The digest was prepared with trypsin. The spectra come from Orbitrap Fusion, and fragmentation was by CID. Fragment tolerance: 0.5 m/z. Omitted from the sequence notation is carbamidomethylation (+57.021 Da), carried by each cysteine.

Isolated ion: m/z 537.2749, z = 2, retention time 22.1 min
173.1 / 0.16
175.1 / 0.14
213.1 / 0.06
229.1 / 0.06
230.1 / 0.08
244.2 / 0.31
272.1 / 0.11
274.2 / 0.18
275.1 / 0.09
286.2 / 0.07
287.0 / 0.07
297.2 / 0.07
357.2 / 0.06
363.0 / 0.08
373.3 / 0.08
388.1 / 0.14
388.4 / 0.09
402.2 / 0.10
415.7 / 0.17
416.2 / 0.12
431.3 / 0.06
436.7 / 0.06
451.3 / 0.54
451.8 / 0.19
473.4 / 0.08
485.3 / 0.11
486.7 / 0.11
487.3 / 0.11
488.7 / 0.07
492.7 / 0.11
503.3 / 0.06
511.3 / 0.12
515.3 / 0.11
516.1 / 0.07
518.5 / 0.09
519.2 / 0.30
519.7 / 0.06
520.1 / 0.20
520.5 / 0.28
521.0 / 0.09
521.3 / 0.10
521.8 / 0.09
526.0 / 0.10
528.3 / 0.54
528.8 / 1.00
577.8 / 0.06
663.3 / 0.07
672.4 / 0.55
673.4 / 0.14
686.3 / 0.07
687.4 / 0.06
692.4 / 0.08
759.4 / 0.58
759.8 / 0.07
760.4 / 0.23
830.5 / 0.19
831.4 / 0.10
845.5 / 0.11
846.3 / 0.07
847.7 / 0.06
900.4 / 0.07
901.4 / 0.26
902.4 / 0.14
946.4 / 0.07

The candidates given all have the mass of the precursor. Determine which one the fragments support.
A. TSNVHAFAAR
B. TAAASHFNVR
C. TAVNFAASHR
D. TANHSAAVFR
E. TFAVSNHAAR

Candidate B, TAAASHFNVR. In terms of matched b and y ions, the counts are 4 for A, 14 for B, 6 for C, 8 for D and 2 for E.

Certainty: 99%
Fragment annotation: 173.1 = b2, 175.1 = y1, 244.2 = b3, 274.2 = y2, 297.2 = b4-H2O, 388.1 = y3, 402.2 = b5, 415.7 = y7 2+, 451.3 = y8 2+, 486.7 = y9 2+, 511.3 = a6, 528.3 = precursor-H2O 2+, 672.4 = y5, 673.4 = y5 isotope, 686.3 = b7, 759.4 = y6, 830.5 = y7, 831.4 = y7 isotope, 901.4 = y8, 902.4 = y8 isotope